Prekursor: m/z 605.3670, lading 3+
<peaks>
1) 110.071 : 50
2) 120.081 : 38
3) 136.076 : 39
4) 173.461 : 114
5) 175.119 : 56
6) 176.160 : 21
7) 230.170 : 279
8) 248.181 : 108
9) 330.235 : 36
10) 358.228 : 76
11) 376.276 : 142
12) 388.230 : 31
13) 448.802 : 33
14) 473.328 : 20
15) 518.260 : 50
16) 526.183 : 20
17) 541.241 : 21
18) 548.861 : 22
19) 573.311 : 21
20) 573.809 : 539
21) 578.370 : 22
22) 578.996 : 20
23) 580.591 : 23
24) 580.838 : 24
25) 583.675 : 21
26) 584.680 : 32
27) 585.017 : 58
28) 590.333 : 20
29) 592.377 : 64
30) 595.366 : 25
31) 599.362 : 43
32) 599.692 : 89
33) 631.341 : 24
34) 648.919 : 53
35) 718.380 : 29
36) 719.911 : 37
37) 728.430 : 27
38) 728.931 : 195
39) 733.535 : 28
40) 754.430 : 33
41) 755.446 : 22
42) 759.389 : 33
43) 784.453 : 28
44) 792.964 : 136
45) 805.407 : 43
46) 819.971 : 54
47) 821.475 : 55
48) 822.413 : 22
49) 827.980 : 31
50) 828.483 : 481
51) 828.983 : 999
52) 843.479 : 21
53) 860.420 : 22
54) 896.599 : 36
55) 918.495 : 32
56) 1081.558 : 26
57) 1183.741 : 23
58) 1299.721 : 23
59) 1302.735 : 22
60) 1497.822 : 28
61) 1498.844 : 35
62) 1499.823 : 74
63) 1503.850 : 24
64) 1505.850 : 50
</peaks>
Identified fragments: 376.276 y1 +K(tmt), 733.535 y2 +K(tmt), 896.599 y3 +Y, 448.802 y3(2+), 548.861 y5(2+) +SL, 1183.741 y6 +S, 592.377 y6(2+), 648.919 y7(2+) +L, 728.931 y8(2+) +C(cam), 358.228 b1 +(tmt)-Q, 518.260 b2 +C(cam), 631.341 b3 +L, 718.380 b4 +S, 805.407 b5 +S, 918.495 b6 +L, 1081.558 b7 +Y, 719.911 b8(2+) +K(tmt), 330.235 a1, 599.362 prec-18(3+), 599.692 prec-17(3+), 136.076 immonium Y, 230.170 intact tag
Candidate: (tmt)-QC(cam)LSSLYK(tmt)K(tmt) - 99%
Calculated monoisotopic mass: 1813.0740 Da
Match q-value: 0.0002
Source protein: COP9 signalosome complex subunit 3 (COPS3, Q9UNS2)
Protein positions: 297-305
Measured neutral mass: 1813.079 Da

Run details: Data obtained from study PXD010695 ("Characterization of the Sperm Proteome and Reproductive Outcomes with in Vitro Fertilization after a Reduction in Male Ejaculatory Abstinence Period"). The sample originates from Homo sapiens. Experimental condition: material: sperm from semen; clinical group: normal. Enzyme: trypsin. Mass spectrometer Orbitrap Fusion, fragmentation HCD.